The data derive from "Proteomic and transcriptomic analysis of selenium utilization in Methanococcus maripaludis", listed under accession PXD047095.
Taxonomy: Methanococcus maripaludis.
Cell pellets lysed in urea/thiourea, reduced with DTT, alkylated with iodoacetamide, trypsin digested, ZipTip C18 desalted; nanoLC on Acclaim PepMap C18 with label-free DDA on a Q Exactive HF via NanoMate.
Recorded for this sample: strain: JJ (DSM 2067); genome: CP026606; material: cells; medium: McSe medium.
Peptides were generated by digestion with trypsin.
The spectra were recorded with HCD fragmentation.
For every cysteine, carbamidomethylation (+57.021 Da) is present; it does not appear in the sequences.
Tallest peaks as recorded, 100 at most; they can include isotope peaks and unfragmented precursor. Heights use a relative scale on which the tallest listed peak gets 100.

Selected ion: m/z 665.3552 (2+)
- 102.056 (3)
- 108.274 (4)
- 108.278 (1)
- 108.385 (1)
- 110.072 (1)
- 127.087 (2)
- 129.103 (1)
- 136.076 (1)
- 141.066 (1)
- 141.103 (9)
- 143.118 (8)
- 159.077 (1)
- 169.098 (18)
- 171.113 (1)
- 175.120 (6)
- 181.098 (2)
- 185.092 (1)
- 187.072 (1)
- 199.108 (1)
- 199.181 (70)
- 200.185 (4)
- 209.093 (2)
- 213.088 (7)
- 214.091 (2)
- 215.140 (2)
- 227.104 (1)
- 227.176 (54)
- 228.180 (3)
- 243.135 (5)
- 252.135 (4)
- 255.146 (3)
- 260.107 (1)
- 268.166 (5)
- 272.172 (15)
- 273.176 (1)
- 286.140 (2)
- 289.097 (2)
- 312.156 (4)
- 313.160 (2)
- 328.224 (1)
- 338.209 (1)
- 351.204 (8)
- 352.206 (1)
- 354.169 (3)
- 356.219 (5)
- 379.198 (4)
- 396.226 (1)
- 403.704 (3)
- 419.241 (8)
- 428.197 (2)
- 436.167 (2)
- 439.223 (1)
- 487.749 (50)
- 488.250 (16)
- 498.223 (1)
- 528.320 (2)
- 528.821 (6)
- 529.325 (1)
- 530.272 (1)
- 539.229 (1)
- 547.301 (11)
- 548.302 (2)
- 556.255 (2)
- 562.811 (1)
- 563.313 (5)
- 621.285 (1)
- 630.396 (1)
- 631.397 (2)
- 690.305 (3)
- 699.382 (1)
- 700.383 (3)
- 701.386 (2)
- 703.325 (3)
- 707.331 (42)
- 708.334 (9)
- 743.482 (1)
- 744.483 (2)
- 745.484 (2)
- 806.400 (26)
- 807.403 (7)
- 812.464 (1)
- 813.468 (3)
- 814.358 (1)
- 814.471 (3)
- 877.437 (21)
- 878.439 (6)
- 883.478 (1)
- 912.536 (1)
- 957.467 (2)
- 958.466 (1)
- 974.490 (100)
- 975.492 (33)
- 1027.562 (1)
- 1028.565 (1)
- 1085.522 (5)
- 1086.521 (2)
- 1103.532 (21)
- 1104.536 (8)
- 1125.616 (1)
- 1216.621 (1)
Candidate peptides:
#1 LLEPAVCQFPR (near certain)
Formula: C60H96N16O16S | Share of listed intensity explained: 86% | Backbone bonds with an ion: 10 of 10 | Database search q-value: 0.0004 | From protein: Transcription termination factor FttA (fttA, Q6LZD5) | Residues: 359-369 | Organism: Methanococcus maripaludis | Neutral mass: 1328.696 Da | Residues whose order the peaks leave open: none
Fragment assignments: 102.056 is Imm-E, 141.103 is PA-CO internal, 143.118 is AV-CO internal, 169.098 is PA internal, 171.113 is AV internal, 175.120 is y1, 199.108 is EP-CO internal, 199.181 is a2, 200.185 is a2 isotope, 209.093 is EP-H2O internal, 215.140 is LE-CO internal, 227.104 is EP internal, 227.176 is b2, 228.180 is b2 isotope, 243.135 is LE internal, 255.146 is y2-NH3, 260.107 is VC internal, 268.166 is PAV internal, 272.172 is y2, 273.176 is y2 isotope, 289.097 is CQ internal, 328.224 is a3, 338.209 is b3-H2O, 354.169 is y5 2+, 356.219 is b3, 403.704 is y6 2+, 419.241 is y3, 428.197 is PAVC internal, 436.167 is CQF internal, 439.223 is y7 2+, 487.749 is y8 2+, 488.250 is y8 2+ isotope, 530.272 is y4-NH3, 547.301 is y4, 548.302 is y4 isotope, 556.255 is PAVCQ internal, 690.305 is y5-NH3, 703.325 is PAVCQF internal, 707.331 is y5, 708.334 is y5 isotope, 806.400 is y6, 807.403 is y6 isotope, 877.437 is y7, 878.439 is y7 isotope, 957.467 is y8-NH3, 958.466 is y8-NH3 isotope, 974.490 is y8, 975.492 is y8 isotope, 1085.522 is y9-H2O, 1086.521 is y9-H2O isotope, 1103.532 is y9, 1104.536 is y9 isotope, 1216.621 is y10